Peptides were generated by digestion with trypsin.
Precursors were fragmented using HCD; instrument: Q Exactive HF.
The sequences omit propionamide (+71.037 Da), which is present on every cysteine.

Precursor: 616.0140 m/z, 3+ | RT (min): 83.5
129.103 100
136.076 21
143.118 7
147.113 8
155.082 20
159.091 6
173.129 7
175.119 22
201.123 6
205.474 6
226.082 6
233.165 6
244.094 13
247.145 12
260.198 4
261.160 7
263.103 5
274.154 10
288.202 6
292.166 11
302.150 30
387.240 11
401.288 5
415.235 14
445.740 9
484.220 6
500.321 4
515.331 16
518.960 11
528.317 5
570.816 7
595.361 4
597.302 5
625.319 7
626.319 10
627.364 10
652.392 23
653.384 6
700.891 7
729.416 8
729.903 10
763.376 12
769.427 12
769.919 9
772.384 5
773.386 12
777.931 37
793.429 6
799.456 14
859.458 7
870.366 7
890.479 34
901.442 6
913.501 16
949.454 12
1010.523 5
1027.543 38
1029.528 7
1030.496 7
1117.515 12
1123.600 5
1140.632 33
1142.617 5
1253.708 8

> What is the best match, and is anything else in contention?
1. KYPGFLLNNFHNLLR (confident)

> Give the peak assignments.
mz,ion
136.076,imm. Y
155.082,int. PG
175.119,y1
233.165,int. FL-CO
261.160,int. FL
274.154,b2-H2O
288.202,y2
292.166,b2
302.150,int. PGF
401.288,y3
415.235,int. PGFL
515.331,y4
518.960,y13+++
528.317,int. PGFLL
570.816,y9++
627.364,y10++
652.392,y5
700.891,y11++
729.416,y12++
769.427,y13-NH3++
777.931,y13++
799.456,y6
859.458,y14++
913.501,y7
1010.523,y8-NH3
1027.543,y8
1123.600,y9-NH3
1140.632,y9
1253.708,y10